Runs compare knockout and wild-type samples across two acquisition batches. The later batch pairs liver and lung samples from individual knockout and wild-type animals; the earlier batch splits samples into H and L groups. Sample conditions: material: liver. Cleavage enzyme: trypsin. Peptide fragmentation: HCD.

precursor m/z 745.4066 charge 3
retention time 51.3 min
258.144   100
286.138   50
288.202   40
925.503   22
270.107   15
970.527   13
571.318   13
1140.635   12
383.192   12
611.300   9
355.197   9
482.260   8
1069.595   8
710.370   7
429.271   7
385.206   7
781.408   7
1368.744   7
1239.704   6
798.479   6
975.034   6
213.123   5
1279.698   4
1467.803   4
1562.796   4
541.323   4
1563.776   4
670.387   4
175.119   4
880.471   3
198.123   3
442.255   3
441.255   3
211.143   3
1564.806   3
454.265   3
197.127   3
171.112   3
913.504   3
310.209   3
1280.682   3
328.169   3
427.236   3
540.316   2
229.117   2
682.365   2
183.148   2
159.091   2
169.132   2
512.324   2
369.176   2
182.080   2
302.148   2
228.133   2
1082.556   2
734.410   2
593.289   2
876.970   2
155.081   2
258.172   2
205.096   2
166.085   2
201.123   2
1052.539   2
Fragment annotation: 258.14 a2, 286.14 b2, 288.20 y2, 925.50 y18++, 270.11 internal-PGD, 970.53 y9, 571.32 y5, 1140.64 y11, 383.19 internal-PGDI, 611.30 internal-PGDIVE, 482.26 b4, 1069.60 y10, 385.21 b3, 1368.74 y13, 1239.70 y12, 798.48 y7, 975.03 y19++, 1467.80 y14, 670.39 y6, 175.12 y1, 1564.81 b15, 454.27 a4, 197.13 internal-VP, 171.11 internal-VA, 913.50 y8, 310.21 internal-IVP, 229.12 internal-DI, 169.13 internal-VP-CO, 369.18 internal-VPGD, 228.13 internal-AVG, 734.41 y14++, 876.97 y17++, 155.08 internal-PG, 201.12 internal-DI-CO
Peptide: (cam)-DIVPGDIVEVAVGDKVPADIR
Match confidence: likely
Precursor neutral mass: 2233.198 Da